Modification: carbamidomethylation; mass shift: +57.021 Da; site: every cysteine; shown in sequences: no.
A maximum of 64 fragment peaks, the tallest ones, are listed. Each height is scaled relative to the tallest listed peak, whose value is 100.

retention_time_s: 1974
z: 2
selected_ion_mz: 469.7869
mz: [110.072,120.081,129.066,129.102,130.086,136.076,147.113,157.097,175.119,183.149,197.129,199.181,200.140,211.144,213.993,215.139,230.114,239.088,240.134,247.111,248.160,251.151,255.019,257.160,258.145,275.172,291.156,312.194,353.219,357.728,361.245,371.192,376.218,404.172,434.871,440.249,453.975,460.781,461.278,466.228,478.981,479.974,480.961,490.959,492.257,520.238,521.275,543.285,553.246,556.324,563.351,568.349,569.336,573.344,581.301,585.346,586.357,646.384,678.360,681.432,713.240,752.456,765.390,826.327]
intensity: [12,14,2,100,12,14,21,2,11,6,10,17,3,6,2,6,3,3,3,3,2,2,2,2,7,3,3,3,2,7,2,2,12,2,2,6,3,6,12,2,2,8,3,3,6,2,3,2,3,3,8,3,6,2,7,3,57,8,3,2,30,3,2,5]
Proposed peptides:
  [Gln->pyro-Glu]-QIKPLTQK (99%)
Calculated mass: 937.5597 Da | Precursor error: -0.4 ppm | Backbone bonds with an ion: 5 of 7 | Source protein: Mediator of RNA polymerase II transcription subunit 26 (MED26, O95402) | Species: Homo sapiens | Neutral mass: 937.559 Da | Stretches of unproven order: Q1-I2, P4-L5
Matched peaks: 147.11 y1, 275.17 y2, 376.22 y3, 586.36 y5, 357.73 y6²⁺, 353.22 b3, 563.35 b5, 129.10 y1-H2O, 130.09 y1-NH3, 257.16 y2-H2O, 258.15 y2-NH3, 568.35 y5-H2O, 569.34 y5-NH3, 197.13 a2, 460.78 precursor-H2O²⁺, 461.28 precursor-NH3²⁺, 312.19 PLT internal, 440.25 PLTQ internal

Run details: The sample was obtained from Homo sapiens. The sample was digested using trypsin. Note that fragmentation was by HCD.